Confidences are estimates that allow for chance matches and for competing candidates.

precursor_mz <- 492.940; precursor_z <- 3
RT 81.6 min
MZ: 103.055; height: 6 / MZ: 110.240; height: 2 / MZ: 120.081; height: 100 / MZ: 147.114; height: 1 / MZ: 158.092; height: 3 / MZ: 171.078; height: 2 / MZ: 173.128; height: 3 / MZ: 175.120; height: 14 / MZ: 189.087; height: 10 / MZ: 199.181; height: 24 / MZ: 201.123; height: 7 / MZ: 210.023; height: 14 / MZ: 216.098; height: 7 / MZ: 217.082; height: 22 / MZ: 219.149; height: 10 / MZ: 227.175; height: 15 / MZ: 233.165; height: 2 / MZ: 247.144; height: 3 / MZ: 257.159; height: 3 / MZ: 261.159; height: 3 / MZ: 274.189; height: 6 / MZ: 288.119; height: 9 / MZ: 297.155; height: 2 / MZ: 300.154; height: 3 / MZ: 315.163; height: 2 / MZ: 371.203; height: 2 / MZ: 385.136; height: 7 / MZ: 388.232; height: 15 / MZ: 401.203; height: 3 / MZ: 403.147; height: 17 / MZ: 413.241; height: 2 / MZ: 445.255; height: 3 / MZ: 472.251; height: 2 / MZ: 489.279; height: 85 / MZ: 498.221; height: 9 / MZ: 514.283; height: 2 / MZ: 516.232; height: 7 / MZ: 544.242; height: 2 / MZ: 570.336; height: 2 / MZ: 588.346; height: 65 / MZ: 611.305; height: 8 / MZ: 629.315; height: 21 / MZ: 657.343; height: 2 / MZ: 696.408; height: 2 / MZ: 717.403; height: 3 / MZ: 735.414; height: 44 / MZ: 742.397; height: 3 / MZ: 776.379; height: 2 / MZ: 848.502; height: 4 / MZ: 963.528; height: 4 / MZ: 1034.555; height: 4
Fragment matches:
mz,ion
175.120,y1 +R
274.189,y2 +V
388.232,y3 +N
489.279,y4 +T
588.346,y5 +V
735.414,y6 +F
848.502,y7 +I
963.528,y8 +D
1034.555,y9 +A
227.175,b2 +LL
514.283,b5 +SEA
629.315,b6 +D
742.397,b7 +I
158.092,y1-17
257.159,y2-17
371.203,y3-17
472.251,y4-17
570.336,y5-18
717.403,y6-18
611.305,b6-18
199.181,a2
173.128,int(LS-28)
189.087,int(SE-28)
201.123,int(LS)
216.098,int(TN)
217.082,int(SE)
219.149,int(FV-28)
233.165,int(IF-28)
247.144,int(FV)
261.159,int(IF)
288.119,int(SEA)
300.154,int(ADI)
401.203,int(LSEA)
403.147,int(SEAD)
120.081,immonium F
Proposed peptides: {"LLSEADIFVTNVR": "99%"}
Modifications: none | Explained intensity: 89% | Cleavages seen: 10 of 12 | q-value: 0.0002 | From protein: (R)-2-hydroxy-4-methylpentanoate CoA-transferase (hadA, Q5U921) | Residues: 87-99 | Precursor neutral mass: 1475.798 Da

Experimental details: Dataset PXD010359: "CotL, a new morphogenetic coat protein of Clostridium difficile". Sample origin: Clostridioides difficile 630. Experimental condition: strain: 630; material: spores; extract: total spore proteins, urea 8 M. Digestion was done with trypsin. Instrument: Q Exactive HF; fragmentation: HCD.